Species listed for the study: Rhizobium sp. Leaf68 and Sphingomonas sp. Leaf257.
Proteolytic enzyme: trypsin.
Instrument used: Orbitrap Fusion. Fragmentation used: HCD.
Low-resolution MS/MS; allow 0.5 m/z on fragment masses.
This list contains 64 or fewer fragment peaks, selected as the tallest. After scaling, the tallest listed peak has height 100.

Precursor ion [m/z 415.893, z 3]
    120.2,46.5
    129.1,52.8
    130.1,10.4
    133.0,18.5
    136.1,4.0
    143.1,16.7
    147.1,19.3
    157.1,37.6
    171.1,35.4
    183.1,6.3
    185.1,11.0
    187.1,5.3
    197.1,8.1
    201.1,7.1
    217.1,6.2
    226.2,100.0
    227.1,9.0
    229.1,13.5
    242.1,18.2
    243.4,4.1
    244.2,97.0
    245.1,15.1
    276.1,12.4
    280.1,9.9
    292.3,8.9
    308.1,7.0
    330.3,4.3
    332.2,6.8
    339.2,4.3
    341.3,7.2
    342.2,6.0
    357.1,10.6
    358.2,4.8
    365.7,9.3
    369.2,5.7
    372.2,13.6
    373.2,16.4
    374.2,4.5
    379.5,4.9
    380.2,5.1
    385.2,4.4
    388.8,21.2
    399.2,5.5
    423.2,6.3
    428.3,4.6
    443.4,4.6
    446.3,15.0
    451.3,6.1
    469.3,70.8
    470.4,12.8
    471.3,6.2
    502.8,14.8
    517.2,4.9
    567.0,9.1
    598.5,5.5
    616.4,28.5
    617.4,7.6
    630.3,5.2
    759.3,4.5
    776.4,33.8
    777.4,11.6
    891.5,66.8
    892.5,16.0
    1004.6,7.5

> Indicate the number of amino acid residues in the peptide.
11 amino acid residues.

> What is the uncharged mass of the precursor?
1244.657 Da, found by subtracting 1.00728 from the m/z and multiplying the difference by 3.

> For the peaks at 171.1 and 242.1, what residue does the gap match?
The residue mass of alanine (A) is 71.0, which matches the gap of 71.0.

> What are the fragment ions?
y1 +K = 147.1; y2 +P = 244.2; y3 +K = 372.2; y4 +P = 469.3; y5 +F = 616.4; y6 +C[Carbamidomethyl] = 776.4; y6++ = 388.8; y7 +D = 891.5; y7++ = 446.3; y8 +I = 1004.6; y8++ = 502.8; y10++ +GA = 567.0; b2 +LG = 171.1; b3 +A = 242.1; b6 +IDC[Carbamidomethyl] = 630.3; y1-H2O = 129.1; y2-H2O = 226.2; y4-H2O = 451.3; a2 = 143.1; immonium F = 120.2; y4 isotope = 470.4; y5 isotope = 617.4; y7 isotope = 892.5

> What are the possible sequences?
LGAIDC[Carbamidomethyl]FPKPK (prob. 99%)

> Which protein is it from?
protein-glutamate methylesterase (HKX05_00125, A0A7Y7QWL8, Sphingomonas sanguinis), residues 99 to 109 (shared; other genes: 3).

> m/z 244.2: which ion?
The ion y2 gives the peak at m/z 244.2; it corresponds to the last 2 residues (PK), charge 1+.

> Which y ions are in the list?
y1, y2, y3, y4, y5, y6, y7, y8 and y10.